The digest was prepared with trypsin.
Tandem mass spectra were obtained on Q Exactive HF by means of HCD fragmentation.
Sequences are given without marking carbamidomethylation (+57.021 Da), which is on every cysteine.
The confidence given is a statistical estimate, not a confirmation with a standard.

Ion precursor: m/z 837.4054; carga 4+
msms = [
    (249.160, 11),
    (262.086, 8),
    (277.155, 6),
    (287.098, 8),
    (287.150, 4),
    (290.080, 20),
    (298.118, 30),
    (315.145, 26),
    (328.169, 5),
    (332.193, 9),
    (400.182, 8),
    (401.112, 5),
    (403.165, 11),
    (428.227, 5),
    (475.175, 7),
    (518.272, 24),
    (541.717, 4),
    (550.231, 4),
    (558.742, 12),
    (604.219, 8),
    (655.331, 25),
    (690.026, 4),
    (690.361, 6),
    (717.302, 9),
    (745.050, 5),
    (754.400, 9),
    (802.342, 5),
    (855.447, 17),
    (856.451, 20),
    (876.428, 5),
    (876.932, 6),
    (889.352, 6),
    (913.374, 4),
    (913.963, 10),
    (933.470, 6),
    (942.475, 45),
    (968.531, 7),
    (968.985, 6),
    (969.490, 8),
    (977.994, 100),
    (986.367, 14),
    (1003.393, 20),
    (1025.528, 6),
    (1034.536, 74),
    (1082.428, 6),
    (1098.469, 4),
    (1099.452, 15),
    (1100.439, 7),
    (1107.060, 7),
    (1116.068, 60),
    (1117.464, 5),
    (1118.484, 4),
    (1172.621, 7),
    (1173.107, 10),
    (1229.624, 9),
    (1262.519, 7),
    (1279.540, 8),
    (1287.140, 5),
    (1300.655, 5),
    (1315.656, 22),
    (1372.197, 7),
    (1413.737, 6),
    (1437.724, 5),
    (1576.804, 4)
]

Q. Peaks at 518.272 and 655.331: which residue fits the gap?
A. The gap equals 137.059 and corresponds to histidine (H), which has a residue mass of 137.059.

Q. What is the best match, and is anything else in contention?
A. WQCELGN(+0.98)NLYIAGDMLRDEVLTVHWQGK (prob. 90%); else WQCELGNN(+0.98)LYIAGDMLRDEVLTVHWQGK (prob. 5%)
Too few site-determining ions to place the modification firmly.

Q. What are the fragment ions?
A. 332.193 y(3) +QGK, 518.272 y(4) +W, 655.331 y(5) +H, 328.169 y(5) 2+, 754.400 y(6) +V, 855.447 y(7) +T, 428.227 y(7) 2+, 968.531 y(8) +L, 856.451 y(14) 2+, 913.963 y(15) 2+ +D, 942.475 y(16) 2+ +G, 977.994 y(17) 2+ +A, 1034.536 y(18) 2+ +I, 690.026 y(18) 3+, 1116.068 y(19) 2+ +Y, 1229.624 y(21) 2+ +NL, 1287.140 y(22) 2+ +N(+0.98), 1315.656 y(23) 2+ +G, 1372.197 y(24) 2+ +L, 315.145 b(2) +WQ, 475.175 b(3) +C, 604.219 b(4) +E, 717.302 b(5) +L, 889.352 b(7) +GN(+0.98), 1003.393 b(8) +N, 1279.540 b(10) +LY, 933.470 y(16)-H2O 2+, 968.985 y(17)-H2O 2+, 1025.528 y(18)-H2O 2+, 1107.060 y(19)-H2O 2+, 298.118 b(2)-NH3, 986.367 b(8)-NH3, 1098.469 b(9)-H2O, 1099.452 b(9)-NH3, 1262.519 b(10)-NH3, 287.150 a(2), 249.160 int. LY-CO, 262.086 int. CE-CO, 277.155 int. LY, 287.098 int. GN(+0.98)N, 290.080 int. CE, 400.182 int. LGN(+0.98)N, 403.165 int. CEL, 690.361 y(18) 3+ M+1, 969.490 y(17)-H2O 2+ M+1

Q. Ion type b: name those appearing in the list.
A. b2, b3, b4, b5, b7, b8 and b10.

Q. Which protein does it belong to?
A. Hypothetical membrane associated protein (H16_A2637, Q0K8F2), residues 62 to 89.